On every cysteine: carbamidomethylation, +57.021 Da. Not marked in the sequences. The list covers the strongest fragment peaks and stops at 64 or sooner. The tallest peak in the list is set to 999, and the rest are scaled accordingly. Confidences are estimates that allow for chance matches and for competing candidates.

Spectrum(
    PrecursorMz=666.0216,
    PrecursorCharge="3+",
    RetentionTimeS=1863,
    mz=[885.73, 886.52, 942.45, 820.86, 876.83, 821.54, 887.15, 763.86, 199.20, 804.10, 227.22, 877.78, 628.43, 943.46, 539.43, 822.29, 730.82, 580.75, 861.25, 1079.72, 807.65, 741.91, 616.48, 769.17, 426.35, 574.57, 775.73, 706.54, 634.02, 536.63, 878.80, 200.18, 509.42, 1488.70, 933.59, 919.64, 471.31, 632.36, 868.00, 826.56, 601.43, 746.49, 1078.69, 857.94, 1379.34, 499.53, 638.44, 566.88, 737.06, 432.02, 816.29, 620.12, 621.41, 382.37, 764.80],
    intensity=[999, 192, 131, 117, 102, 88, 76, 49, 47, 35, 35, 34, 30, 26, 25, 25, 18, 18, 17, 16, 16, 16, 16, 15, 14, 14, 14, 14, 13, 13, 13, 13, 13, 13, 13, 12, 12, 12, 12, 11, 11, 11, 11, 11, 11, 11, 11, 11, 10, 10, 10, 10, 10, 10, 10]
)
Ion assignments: {"y15++": 885.73, "y16++": 942.45, "y14++": 820.86, "y15-H2O++ or y15-NH3++": 876.83, "y13++": 763.86, "a2": 199.20, "b2": 227.22, "y16+++": 628.43}
Best match: LLEDDFWASVSTLHVQK[Label:13C(6)15N(2)]
Confidence: 85%
Modified residues: a heavy SILAC label on K17
Chemical formula: C85[13C]6H138N20[15N]2O28
Monoisotopic mass: 1995.0193 Da
Mass error: +11.9 ppm
Share of listed intensity explained: 60%
Bond coverage: 4 of 16
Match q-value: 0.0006

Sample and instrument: The sample was obtained from Mus musculus. Sample conditions: material: embryonic stem cells; silac mix: empty vector IP (light) vs Tet1 FLAG IP (heavy). For digestion, trypsin was used. Instrument: LTQ Orbitrap Velos, CID. Low-resolution MS/MS; allow 0.5 m/z on fragment masses.